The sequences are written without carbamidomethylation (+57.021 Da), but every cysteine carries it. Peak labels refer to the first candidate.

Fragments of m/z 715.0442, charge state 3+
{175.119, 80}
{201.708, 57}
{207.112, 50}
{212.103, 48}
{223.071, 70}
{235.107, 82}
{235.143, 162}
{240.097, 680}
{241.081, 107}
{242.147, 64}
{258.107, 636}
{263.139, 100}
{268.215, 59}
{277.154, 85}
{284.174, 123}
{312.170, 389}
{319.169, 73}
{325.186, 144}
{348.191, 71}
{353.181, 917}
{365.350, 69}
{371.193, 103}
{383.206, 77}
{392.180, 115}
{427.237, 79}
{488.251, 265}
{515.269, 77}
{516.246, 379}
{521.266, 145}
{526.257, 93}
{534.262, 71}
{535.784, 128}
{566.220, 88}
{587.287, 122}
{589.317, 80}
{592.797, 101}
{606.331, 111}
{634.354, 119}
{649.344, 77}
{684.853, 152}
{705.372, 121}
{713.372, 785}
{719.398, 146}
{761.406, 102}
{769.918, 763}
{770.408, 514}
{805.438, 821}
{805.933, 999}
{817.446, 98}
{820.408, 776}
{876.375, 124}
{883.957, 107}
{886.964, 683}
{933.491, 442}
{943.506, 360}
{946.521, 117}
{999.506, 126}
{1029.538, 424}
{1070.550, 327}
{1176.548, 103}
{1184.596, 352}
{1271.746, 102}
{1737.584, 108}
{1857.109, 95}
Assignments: 175.119 (y1), 319.169 (y3), 521.266 (y5), 634.354 (y6), 820.408 (y8), 933.491 (y9), 1070.550 (y10), 535.784 (y10^2), 1184.596 (y11), 592.797 (y11^2), 649.344 (y12^2), 684.853 (y13^2), 713.372 (y14^2), 769.918 (y15^2), 805.438 (y16^2), 886.964 (y17^2), 943.506 (y18^2), 258.107 (b2), 371.193 (b3), 534.262 (b4), 761.406 (y15-NH3^2), 240.097 (b2-H2O), 241.081 (b2-NH3), 353.181 (b3-H2O), 516.246 (b4-H2O), 587.287 (b5-H2O), 207.112 (internal YA-CO), 235.107 (internal YA), 242.147 (internal QL), 277.154 (internal LY), 348.191 (internal LYA), 805.933 (y16^2 isotope)
Likeliest peptide: EQLYALGALNHLGELTTSGR
Confidence in the match: firm, 99%
Formula: C93H151N27O31
Backbone bonds with an ion: 15 of 19
Protein match: Pre-mRNA-splicing factor ATP-dependent RNA helicase DHX16 (DHX16, O60231)
Position in protein: 794-813
Organism: Homo sapiens

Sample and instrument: Source species: Homo sapiens. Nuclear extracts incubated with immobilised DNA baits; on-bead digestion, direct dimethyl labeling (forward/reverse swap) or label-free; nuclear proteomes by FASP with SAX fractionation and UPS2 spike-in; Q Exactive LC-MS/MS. Sample details: strain: K562; treatment: none (nuclear proteome); extract: nuclear extract, FASP digest; method: label-free, SAX fractionation; fraction: SAX pH 5. Frag. method: HCD.